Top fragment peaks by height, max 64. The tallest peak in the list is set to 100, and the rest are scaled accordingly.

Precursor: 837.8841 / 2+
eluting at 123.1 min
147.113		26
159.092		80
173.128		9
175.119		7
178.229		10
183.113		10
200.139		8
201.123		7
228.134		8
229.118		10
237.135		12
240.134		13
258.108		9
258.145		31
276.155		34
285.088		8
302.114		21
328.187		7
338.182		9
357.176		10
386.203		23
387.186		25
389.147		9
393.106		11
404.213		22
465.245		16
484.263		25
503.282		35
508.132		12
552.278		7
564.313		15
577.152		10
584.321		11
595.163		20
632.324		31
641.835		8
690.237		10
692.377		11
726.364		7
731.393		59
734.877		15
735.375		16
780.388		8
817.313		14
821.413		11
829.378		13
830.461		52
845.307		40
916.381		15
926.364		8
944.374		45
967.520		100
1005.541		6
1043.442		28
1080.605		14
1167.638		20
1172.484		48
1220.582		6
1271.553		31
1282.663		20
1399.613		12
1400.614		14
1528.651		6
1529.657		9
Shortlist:
1. GC(mmts)WDSIHVVEVQEK [firm, 99%]
Formula: C72H111N19O23S2
Explained intensity: 92%
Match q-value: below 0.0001
Source protein: F-actin-capping protein subunit beta (Capzb, P47757)
Protein positions: 146-159
Species: Mus musculus
Order not shown by the fragments: G1-C2
Matched peaks: 147.11 (y1); 159.09 (imm. W); 173.13 (int. SI-CO); 183.11 (int. SI-H2O); 200.14 (int. VQ-CO); 201.12 (int. SI); 228.13 (int. VQ); 229.12 (int. VE); 237.14 (int. HV); 258.11 (int. QE); 258.15 (y2-H2O); 276.16 (y2); 302.11 (int. WD); 328.19 (int. VVE); 338.18 (int. SIH); 357.18 (int. EVQ); 386.20 (y3-H2O); 387.19 (y3-NH3); 389.15 (int. WDS); 393.11 (b3); 404.21 (y3); 465.25 (int. HVVE); 484.26 (y8(2+)); 503.28 (y4); 508.13 (b4); 577.15 (b5-H2O); 584.32 (y10(2+)); 595.16 (b5); 632.32 (y5); 641.84 (y11(2+)); 690.24 (b6-H2O); 726.36 (y12-NH3(2+)); 731.39 (y6); 734.88 (y12(2+)); 735.38 (y12(2+)+i); 817.31 (a7); 829.38 (precursor-NH3(2+)); 830.46 (y7); 845.31 (b7); 916.38 (a8); 926.36 (b8-H2O); 944.37 (b8); 967.52 (y8); 1043.44 (b9); 1080.61 (y9); 1167.64 (y10); 1172.48 (b10); 1271.55 (b11); 1282.66 (y11); 1399.61 (b12); 1400.61 (b12+i); 1528.65 (b13); 1529.66 (b13+i)

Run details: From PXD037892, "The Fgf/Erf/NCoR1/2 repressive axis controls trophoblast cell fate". Organism of origin: Mus musculus. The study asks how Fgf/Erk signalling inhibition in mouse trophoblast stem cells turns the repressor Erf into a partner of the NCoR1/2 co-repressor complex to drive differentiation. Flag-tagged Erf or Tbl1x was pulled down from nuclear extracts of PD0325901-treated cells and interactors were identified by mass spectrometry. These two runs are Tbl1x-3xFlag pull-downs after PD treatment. Conditions of this sample: strain: TSGFP trophoblast stem cell line; material: trophoblast stem cells; genotype: Tbl1x-3xFlag overexpression; treatment: PD0325901; dose: 3 µM; extract: anti-FLAG co-immunoprecipitation of nuclear extract, on-bead digest; method: Orbitrap Fusion Lumos. Proteolysis: trypsin. Fragmentation used: HCD.